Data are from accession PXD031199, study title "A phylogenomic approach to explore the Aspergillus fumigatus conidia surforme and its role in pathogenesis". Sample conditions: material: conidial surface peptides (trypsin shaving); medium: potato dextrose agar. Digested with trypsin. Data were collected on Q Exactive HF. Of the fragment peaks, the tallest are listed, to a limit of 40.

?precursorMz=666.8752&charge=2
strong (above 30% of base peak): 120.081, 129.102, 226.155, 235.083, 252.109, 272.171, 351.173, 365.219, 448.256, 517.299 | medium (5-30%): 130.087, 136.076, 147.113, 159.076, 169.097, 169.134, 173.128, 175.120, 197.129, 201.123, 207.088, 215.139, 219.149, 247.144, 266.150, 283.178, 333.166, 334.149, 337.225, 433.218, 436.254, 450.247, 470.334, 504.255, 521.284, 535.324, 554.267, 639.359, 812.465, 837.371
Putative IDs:
1) NHVVAPPAVPKGF [90%]
Chemical formula: C63H97N17O15
Mass error: +0.6 ppm
Matched intensity: 54%
Bond coverage: 4 of 12
Neutral mass: 1331.736 Da
Termini: one end was not made by the enzyme
Identified fragments: 120.081 = immonium F; 169.097 = AP internal; 169.134 = VP-CO internal; 197.129 = VP internal; 226.155 = PK internal; 235.083 = b2-NH3; 252.109 = b2; 266.150 = APP internal; 283.178 = PKG internal; 333.166 = b3-H2O; 334.149 = b3-NH3; 365.219 = VAPP internal; 433.218 = b4-NH3; 448.256 = y4; 450.247 = b4; 504.255 = b5-NH3; 521.284 = b5; 812.465 = y8